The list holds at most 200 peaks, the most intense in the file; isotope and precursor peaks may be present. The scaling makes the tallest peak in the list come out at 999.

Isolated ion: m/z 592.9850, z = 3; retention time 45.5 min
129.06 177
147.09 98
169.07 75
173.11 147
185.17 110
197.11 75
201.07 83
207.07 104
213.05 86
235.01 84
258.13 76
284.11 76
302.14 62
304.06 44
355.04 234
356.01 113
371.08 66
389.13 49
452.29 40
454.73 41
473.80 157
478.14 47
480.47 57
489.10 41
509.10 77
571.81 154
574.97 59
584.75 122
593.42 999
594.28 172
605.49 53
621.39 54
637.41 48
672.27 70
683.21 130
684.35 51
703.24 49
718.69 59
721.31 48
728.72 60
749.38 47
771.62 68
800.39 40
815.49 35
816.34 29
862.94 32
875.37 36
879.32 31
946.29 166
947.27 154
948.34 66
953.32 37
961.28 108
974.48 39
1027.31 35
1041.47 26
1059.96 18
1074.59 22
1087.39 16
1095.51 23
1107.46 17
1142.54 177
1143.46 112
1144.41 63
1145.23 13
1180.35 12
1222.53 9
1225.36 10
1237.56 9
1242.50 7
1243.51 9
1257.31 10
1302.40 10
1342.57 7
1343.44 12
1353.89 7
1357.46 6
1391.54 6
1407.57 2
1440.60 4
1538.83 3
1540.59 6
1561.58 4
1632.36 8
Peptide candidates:
1. FSSITVPVPKDTQTEK (confidence 0.99)
PTMs: none; Molecular formula: C79H129N19O27; Calculated monoisotopic mass: 1775.9305 Da; Mass error: +1.5 ppm; Matched intensity: 27%; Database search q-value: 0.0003
Matched peaks:
* 147.09 = y1+
* 721.31 = y6+
* 946.29 = y8+
* 473.80 = y8++
* 1142.54 = y10+
* 571.81 = y10++
* 621.39 = y11++
* 1342.57 = y12+
* 672.27 = y12++
* 728.72 = y13++
* 771.62 = y14++
* 815.49 = y15++
* 235.01 = b2+
* 129.06 = y1-H2O+
* 703.24 = y6-H2O+
* 207.07 = a2+
* 1143.46 = y10+ iso1

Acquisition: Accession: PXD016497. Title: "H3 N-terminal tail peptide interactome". The analysed material came from Xenopus laevis. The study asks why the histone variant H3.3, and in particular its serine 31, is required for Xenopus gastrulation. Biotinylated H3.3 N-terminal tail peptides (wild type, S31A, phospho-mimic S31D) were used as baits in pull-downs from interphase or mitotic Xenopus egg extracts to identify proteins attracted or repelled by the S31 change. Digested with trypsin. Recorded with HCD fragmentation (instrument: Orbitrap Fusion). Expect fragment mass errors of up to 0.5 m/z.